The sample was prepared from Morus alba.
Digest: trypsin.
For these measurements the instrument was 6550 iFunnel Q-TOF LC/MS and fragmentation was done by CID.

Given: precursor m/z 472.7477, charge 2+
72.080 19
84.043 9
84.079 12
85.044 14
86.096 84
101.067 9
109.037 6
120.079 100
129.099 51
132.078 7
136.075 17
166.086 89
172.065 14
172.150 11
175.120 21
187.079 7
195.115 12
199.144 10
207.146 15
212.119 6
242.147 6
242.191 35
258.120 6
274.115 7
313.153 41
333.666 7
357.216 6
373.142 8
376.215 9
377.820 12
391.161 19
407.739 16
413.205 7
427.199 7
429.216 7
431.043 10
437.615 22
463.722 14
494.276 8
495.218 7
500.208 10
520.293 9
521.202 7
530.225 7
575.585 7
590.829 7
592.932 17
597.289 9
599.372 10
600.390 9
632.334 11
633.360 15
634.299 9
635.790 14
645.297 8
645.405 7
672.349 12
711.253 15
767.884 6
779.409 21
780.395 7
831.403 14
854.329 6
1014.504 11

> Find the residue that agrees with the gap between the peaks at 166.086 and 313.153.
The interval measures 147.067 and matches phenylalanine (F), residue mass 147.068.

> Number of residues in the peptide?
7 amino acid residues.

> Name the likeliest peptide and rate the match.
LKDFQFF
Est. probability: 90%

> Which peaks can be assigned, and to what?
84.04: imm Q-NH3; 86.10: imm L/I; 120.08: imm F; 166.09: y(1); 242.19: b(2); 313.15: y(2); 357.22: b(3); 391.16: internal DFQ; 632.33: b(5); 779.41: b(6); 831.40: y(6)

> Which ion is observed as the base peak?
The signal at m/z 120.079 corresponds to imm F, namely the immonium ion of phenylalanine.

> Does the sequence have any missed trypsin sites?
Uncut after K2; total 1.

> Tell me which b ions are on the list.
b2, b3, b5 and b6.